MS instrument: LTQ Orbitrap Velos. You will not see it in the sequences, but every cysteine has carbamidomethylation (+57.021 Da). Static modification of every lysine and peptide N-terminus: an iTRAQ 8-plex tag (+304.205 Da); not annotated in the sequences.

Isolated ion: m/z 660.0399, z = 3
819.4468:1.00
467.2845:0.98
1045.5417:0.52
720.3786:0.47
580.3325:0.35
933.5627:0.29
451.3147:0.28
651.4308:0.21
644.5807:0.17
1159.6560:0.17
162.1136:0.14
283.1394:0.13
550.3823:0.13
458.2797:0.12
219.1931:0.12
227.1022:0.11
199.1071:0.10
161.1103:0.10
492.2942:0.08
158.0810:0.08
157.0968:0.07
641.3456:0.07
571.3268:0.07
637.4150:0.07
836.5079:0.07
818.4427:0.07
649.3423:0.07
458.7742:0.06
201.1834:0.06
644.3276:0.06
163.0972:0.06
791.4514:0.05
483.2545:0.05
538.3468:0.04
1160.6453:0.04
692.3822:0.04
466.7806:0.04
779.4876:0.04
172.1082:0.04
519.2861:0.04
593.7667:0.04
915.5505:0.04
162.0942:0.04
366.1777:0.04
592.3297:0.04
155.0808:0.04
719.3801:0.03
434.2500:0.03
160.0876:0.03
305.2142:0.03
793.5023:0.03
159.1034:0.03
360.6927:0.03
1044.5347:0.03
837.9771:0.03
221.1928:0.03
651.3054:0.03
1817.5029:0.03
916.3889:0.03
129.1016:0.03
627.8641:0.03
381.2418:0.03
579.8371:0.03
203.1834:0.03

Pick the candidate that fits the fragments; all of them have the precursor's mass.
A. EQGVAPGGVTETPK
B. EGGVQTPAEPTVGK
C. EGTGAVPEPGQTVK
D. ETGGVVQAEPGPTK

EGTGAVPEPGQTVK, listed as C.

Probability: 99%
Ion assignments: 155.0808 internal PG | 199.1071 internal PE-CO | 227.1022 internal PE | 283.1394 internal PGQ | 305.2142 cleaved tag | 381.2418 y4-H2O++ | 434.2500 b1 | 451.3147 y1 | 458.2797 y6-H2O++ | 458.7742 y6-NH3++ | 467.2845 y6++ | 483.2545 internal PGQTV | 550.3823 y2 | 571.3268 y8-H2O++ | 580.3325 y8++ | 649.3423 b4 | 651.4308 y3 | 692.3822 a5 | 720.3786 b5 | 779.4876 y4 | 791.4514 a6 | 819.4468 b6 | 836.5079 y5 | 915.5505 y6-H2O | 933.5627 y6 | 1045.5417 b8 | 1159.6560 y8 | 1160.6453 y8 isotope